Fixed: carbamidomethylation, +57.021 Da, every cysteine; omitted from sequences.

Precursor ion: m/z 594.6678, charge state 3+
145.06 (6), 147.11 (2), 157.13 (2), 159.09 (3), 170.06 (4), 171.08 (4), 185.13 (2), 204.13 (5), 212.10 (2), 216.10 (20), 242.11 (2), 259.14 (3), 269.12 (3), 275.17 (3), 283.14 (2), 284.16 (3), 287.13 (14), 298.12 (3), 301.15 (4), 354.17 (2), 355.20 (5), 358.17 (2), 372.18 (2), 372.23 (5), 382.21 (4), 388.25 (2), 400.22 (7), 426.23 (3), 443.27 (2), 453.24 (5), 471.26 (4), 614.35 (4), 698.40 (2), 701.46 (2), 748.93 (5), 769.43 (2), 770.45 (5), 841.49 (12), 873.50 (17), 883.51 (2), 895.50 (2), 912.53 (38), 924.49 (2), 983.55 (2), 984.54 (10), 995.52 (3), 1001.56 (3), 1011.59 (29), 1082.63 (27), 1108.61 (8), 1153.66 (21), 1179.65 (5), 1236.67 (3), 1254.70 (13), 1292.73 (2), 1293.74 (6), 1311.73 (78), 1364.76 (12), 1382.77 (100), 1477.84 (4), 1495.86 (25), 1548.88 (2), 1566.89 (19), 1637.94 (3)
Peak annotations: 147.11 y1 | 204.13 y2 | 275.17 y3 | 388.25 y4 | 614.35 y6 | 770.45 y7 | 841.49 y8 | 912.53 y9 | 1011.59 y10 | 1082.63 y11 | 1153.66 y12 | 1311.73 y14 | 1382.77 y15 | 1495.86 y16 | 1566.89 y17 | 1637.94 y18 | 145.06 b2 | 216.10 b3 | 287.13 b4 | 400.22 b5 | 471.26 b6 | 895.50 y9-17 | 1293.74 y14-18 | 1364.76 y15-18 | 1477.84 y16-18 | 1548.88 y17-18 | 269.12 b4-18 | 382.21 b5-18 | 453.24 b6-18 | 259.14 a4 | 157.13 int AL-28 | 185.13 int AL | 301.15 int AGTA
Rank 1: SGAALAGTAAVAARPELAGK [firm, 99%]
Theoretical neutral mass: 1780.9795 Da
Mass error: +1.1 ppm
Intensity explained: 79%
Cleavages seen: 16 of 19

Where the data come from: The sample derives from Schaalia odontolytica. The study asks how association with the ultrasmall epibiont Saccharibacteria (TM7) changes its host bacterium Schaalia odontolytica XH001 and its ability to induce periodontal inflammation. Cell wall proteomes of XH001 cultures with and without the TM7 epibiont (5 biological replicates each) were compared by nanoLC-MS/MS. Conditions of this sample: material: cell wall; medium: brain heart infusion (BHI) broth; time: 24 h growth; extract: mutanolysin-released cell wall proteins. Proteolytic enzyme: trypsin. The measurements were made on Orbitrap Fusion.